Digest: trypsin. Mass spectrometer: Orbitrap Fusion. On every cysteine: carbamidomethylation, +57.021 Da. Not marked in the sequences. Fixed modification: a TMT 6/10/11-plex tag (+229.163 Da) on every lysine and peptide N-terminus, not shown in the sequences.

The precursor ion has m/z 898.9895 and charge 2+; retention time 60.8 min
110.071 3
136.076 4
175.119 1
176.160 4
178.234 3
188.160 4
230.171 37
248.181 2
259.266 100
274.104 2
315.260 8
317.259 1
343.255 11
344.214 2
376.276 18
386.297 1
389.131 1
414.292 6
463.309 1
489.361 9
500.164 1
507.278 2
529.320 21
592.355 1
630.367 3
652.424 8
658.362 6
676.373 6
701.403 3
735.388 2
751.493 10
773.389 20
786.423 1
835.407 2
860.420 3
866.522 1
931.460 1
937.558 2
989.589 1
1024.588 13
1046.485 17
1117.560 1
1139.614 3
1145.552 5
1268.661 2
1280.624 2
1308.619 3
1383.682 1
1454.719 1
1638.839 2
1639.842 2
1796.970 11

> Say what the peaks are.
376.276 (y1 +K) | 489.361 (y2 +L) | 652.424 (y3 +Y) | 751.493 (y4 +V) | 866.522 (y5 +D) | 937.558 (y6 +A) | 1024.588 (y7 +S) | 1139.614 (y8 +N[Deamidated]) | 1268.661 (y9 +E) | 1383.682 (y10 +D) | 1454.719 (y11 +A) | 343.255 (b1 +L) | 414.292 (b2 +A) | 529.320 (b3 +D) | 658.362 (b4 +E) | 773.389 (b5 +N[Deamidated]) | 860.420 (b6 +S) | 931.460 (b7 +A) | 1046.485 (b8 +D) | 1145.552 (b9 +V) | 1308.619 (b10 +Y) | 315.260 (a1) | 386.297 (a2) | 630.367 (a4) | 1117.560 (a9) | 1280.624 (a10) | 1796.970 (prec) | 274.104 (int(N[Deamidated]SA)) | 389.131 (int(N[Deamidated]SAD)) | 136.076 (imm Y) | 230.171 (whole tag)

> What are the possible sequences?
1) LADEN[Deamidated]SADVYLK (confidence 99%)

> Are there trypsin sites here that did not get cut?
Zero.